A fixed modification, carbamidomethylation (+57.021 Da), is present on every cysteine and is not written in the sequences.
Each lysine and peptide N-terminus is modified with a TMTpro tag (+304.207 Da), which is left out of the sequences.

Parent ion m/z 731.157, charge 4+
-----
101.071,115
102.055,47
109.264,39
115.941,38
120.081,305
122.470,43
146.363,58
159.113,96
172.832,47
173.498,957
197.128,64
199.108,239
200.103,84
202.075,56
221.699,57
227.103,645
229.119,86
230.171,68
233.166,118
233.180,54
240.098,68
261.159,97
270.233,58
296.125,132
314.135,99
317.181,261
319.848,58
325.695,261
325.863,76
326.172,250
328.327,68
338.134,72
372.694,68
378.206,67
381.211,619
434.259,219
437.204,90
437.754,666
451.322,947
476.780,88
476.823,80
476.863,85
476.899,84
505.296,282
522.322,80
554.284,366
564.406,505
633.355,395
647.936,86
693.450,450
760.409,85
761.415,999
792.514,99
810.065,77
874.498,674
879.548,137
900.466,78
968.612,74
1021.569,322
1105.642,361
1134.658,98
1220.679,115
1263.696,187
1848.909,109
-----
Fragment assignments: 451.322: y1+, 564.406: y2+, 693.450: y3+, 792.514: y4+, 879.548: y5+, 1105.642: y7+, 1220.679: y8+, 434.259: b1+, 505.296: b2+, 633.355: b3+, 761.415: b4+, 874.498: b5+, 1021.569: b6+, 1134.658: b7+, 1263.696: b8+, 199.108: int. EP-CO, 200.103: int. AQ, 227.103: int. EP, 229.119: int. EV, 233.166: int. LF-CO, 261.159: int. LF, 296.125: int. PES-H2O, 314.135: int. PES, 326.172: int. PEV, 554.284: int. PEVLD, 101.071: imm Q, 102.055: imm E, 120.081: imm F
Suggested sequence: EAQQLFLEPEVLDPESVELK
Estimated confidence: firm
Alternatives: nothing close
Modified residues: only the fixed ones
Calculated mass: 2920.5931 Da
Intensity explained: 63%
Bond coverage: 15 of 19
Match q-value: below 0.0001
Species: Mus musculus
Neutral mass: 2920.599 Da
Order not shown by the fragments: P9-L12, P14-E15

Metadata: The sample analysed here came from Mus musculus. Cleavage enzyme: trypsin. These are HCD spectra acquired on Orbitrap Fusion.